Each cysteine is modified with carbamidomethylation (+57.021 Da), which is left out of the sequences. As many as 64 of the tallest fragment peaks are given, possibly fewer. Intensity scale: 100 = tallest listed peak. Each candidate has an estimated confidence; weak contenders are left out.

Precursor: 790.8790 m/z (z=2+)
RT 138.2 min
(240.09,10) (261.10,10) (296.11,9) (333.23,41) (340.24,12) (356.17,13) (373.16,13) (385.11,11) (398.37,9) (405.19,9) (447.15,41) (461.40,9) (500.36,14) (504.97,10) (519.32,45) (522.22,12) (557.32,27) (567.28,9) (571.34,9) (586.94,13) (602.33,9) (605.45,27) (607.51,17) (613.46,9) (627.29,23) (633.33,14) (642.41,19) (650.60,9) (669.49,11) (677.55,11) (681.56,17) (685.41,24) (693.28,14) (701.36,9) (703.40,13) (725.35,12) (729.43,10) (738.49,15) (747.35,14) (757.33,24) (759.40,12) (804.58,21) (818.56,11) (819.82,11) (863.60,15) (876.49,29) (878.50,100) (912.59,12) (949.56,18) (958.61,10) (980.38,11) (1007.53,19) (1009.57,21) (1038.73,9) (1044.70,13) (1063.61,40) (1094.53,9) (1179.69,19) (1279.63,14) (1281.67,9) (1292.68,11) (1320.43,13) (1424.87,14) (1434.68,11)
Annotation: 333.23: y2, 385.11: b4-18, 519.32: y3, 557.32: b6-18, 685.41: b8-18, 703.40: b8, 878.50: y6, 949.56: y7, 1063.61: y9, 1279.63: y11, 1434.68: b13
Match: TAETDGGAVPYWWK, fairly confident, 95%
Molecular formula: C74H101N17O22; Calculated mass: 1579.7307 Da; Precursor mass error: +8.1 ppm; Bond coverage: 7 of 13; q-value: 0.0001; Precursor neutral mass: 1579.743 Da; Residues the ladder does not order: T1-E3, T4-D5, V9-Y11

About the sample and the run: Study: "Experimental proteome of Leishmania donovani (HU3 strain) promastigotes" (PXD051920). Sample organism: Leishmania donovani. The sample: strain: HU3; material: promastigote cells; time: mid-logarithmic growth phase; medium: RPMI with 10% fetal bovine serum and hemin. Proteolysis was carried out with trypsin. The instrument used was LTQ Orbitrap Velos. The fragment scans are low resolution (about ±0.5 m/z).